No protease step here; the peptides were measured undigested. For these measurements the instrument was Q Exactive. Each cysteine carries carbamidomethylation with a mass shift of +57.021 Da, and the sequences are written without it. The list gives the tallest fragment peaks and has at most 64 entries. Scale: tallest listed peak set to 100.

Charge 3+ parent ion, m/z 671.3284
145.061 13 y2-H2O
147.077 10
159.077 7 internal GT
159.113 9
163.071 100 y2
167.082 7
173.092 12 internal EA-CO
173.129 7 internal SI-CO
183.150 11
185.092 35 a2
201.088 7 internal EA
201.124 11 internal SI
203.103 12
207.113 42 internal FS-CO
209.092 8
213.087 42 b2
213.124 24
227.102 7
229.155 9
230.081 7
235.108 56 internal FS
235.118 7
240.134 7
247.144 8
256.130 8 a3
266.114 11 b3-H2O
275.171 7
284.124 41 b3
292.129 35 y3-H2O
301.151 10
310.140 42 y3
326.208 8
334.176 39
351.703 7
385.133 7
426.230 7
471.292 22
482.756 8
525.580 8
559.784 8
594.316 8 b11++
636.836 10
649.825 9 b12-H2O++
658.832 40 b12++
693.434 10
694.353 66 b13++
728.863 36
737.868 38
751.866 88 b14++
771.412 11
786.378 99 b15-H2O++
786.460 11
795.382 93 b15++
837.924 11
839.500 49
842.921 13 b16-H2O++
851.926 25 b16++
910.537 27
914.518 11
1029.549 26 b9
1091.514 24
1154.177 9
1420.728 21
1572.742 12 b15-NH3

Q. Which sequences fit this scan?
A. DPAKGRIYQGTEADSIFSG, 99%

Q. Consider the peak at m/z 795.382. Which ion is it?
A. What appears at m/z 795.382 is b15++, namely the first 15 residues (DPAKGRIYQGTEADS), charge 2+.

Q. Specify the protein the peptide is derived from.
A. Complement C1q subcomponent subunit A (C1qa, P98086, Mus musculus), residues 220 to 238.

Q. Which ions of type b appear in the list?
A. b2, b3, b9, b11, b12, b13, b14, b15 and b16.

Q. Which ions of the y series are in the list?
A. y2 and y3.